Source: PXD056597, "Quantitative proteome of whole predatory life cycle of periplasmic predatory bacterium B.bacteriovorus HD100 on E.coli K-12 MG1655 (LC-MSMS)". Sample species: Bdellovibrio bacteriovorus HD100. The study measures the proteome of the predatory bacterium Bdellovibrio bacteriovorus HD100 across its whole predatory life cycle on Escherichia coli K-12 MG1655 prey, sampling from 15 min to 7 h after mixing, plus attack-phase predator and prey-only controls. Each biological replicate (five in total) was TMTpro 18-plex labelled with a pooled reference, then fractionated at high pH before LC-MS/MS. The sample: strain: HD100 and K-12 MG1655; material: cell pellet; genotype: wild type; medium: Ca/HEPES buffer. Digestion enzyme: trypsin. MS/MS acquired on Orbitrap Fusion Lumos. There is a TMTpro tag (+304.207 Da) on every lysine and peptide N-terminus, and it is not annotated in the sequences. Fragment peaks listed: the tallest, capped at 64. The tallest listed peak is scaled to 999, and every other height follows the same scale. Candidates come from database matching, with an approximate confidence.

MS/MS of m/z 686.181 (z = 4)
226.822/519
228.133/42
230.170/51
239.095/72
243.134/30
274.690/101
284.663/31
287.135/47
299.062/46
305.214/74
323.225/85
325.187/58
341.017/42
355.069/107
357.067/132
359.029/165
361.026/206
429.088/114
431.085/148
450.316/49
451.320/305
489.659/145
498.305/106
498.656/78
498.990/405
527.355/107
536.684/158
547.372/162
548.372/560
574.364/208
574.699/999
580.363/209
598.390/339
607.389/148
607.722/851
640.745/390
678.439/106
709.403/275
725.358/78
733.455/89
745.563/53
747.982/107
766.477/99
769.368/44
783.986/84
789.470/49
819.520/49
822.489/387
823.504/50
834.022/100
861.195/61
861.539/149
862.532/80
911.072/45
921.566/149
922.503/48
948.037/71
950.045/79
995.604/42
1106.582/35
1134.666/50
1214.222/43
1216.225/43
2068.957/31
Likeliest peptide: KKTSHINVVLEEK (high)
PTMs: only the fixed ones
Formula: C99[13C]28H217N23[15N]8O33
Theoretical neutral mass: 2740.6957 Da
Share of listed intensity explained: 47%
Cleavages seen: 8 of 12
Protein match: Large ribosomal subunit protein uL22 (rplV, Q6MJ19)
Location: 98-110
Organism: Bdellovibrio bacteriovorus
Precursor neutral mass: 2740.695 Da
Order taken from the database: K1-H5
Fragment assignments:
226.822/519 = n/a
228.133/42 = internal IN
230.170/51 = n/a
239.095/72 = n/a
243.134/30 = internal LE
274.690/101 = n/a
284.663/31 = n/a
287.135/47 = n/a
299.062/46 = n/a
305.214/74 = tag ion
323.225/85 = n/a
325.187/58 = n/a
341.017/42 = n/a
355.069/107 = n/a
357.067/132 = n/a
359.029/165 = n/a
361.026/206 = n/a
429.088/114 = n/a
431.085/148 = n/a
450.316/49 = n/a
451.320/305 = y1
489.659/145 = n/a
498.305/106 = n/a
498.656/78 = n/a
498.990/405 = b5(3+)
527.355/107 = n/a
536.684/158 = b6(3+)
547.372/162 = n/a
548.372/560 = n/a
574.364/208 = n/a
574.699/999 = b7(3+)
580.363/209 = y2
598.390/339 = n/a
607.389/148 = n/a
607.722/851 = b8(3+)
640.745/390 = b9(3+)
678.439/106 = b10(3+)
709.403/275 = y3
725.358/78 = n/a
733.455/89 = n/a
745.563/53 = n/a
747.982/107 = b5(2+)
766.477/99 = n/a
769.368/44 = n/a
783.986/84 = n/a
789.470/49 = n/a
819.520/49 = n/a
822.489/387 = y4
823.504/50 = n/a
834.022/100 = n/a
861.195/61 = n/a
861.539/149 = b7(2+)
862.532/80 = n/a
911.072/45 = b8(2+)
921.566/149 = n/a
922.503/48 = n/a
948.037/71 = n/a
950.045/79 = n/a
995.604/42 = n/a
1106.582/35 = n/a
1134.666/50 = y7
1214.222/43 = n/a
1216.225/43 = n/a
2068.957/31 = n/a